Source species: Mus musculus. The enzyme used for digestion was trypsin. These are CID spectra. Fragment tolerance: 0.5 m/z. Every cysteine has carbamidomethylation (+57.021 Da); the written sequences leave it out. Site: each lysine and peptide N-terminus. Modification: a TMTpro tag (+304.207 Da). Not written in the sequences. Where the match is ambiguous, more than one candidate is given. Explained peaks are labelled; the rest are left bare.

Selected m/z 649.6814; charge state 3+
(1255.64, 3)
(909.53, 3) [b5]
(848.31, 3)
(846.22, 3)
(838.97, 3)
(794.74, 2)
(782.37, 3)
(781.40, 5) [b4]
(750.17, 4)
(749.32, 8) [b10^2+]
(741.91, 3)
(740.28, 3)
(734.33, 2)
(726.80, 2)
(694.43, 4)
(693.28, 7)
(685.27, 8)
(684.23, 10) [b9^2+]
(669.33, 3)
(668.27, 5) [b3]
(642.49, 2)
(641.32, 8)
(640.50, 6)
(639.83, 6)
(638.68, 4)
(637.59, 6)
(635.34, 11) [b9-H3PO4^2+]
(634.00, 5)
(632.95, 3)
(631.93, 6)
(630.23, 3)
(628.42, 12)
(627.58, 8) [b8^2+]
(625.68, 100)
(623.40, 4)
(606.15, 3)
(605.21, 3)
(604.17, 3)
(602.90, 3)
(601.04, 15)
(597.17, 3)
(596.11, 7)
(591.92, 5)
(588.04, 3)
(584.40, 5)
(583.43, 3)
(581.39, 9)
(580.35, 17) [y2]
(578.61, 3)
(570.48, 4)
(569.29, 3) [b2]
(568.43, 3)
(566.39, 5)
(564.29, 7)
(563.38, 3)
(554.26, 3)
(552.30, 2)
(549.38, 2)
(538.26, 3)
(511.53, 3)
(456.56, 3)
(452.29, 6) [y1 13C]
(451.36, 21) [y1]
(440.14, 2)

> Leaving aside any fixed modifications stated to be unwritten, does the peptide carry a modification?
Yes (phosphorylation on S1).

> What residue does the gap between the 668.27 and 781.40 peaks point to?
The match is leucine or isoleucine (L/I): gap 113.13, residue mass 113.08.

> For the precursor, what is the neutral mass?
Evaluating 3 × (m/z − 1.00728) gives 1946.022 Da.

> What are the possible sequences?
S(+79.97)PVLQDTEIEK
Assignment confidence: 0.99

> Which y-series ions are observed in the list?
y1 and y2.

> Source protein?
E3 ubiquitin-protein ligase RNF168 (Rnf168, Q80XJ2), residues 262 to 272.